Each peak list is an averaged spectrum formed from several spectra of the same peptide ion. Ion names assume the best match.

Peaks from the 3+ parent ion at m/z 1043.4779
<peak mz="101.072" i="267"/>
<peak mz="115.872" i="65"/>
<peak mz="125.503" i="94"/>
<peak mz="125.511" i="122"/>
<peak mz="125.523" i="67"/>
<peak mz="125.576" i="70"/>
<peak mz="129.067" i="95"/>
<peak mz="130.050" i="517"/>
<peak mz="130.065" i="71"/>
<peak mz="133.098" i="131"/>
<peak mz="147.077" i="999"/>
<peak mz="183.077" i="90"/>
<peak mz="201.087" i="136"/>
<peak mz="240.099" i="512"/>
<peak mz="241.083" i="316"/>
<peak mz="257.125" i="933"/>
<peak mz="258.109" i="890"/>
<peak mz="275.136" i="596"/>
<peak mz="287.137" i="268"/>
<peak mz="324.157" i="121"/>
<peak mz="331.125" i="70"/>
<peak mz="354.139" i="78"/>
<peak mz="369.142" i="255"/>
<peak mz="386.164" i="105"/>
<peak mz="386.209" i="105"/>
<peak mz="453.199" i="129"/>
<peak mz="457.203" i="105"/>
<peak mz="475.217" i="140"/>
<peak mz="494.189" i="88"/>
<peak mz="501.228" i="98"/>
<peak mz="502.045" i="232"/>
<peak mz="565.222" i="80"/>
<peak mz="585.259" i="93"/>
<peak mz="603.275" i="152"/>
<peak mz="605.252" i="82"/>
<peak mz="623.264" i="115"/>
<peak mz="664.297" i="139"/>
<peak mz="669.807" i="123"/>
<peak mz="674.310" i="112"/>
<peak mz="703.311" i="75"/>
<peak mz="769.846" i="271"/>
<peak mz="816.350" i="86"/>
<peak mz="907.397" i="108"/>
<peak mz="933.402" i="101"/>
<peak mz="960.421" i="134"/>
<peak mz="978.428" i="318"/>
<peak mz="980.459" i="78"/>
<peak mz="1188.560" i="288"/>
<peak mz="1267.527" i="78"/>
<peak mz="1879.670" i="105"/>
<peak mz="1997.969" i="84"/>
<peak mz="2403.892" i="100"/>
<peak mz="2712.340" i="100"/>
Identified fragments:
147.077 y1 +Q
275.136 y2 +Q
475.217 y4 +AE
603.275 y5 +Q
674.310 y6 +A
494.189 b5
565.222 b6 +A
664.297 b7 +V
907.397 b9 +GW
978.428 b10 +A
1188.560 b12 +PL
129.067 y1-H2O
130.050 y1-NH3
257.125 y2-H2O
258.109 y2-NH3
386.164 y3-H2O
457.203 y4-H2O
585.259 y5-H2O
703.311 b8-H2O
960.421 b10-H2O
183.077 int. AE-H2O
201.087 int. AE
287.137 int. SGAA
324.157 int. PPE
331.125 int. DSGA
453.199 int. PPEE
101.072 Imm-Q
Sequence: YDSGAAVGWAPLPPEESTQQQNQAQAEQQ
Estimated confidence: 0.90
Runners-up: none close
Molecular formula: C133H198N38O50; Explained intensity: 67%

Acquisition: Material from Escherichia coli was analysed. Ions fragmented via HCD.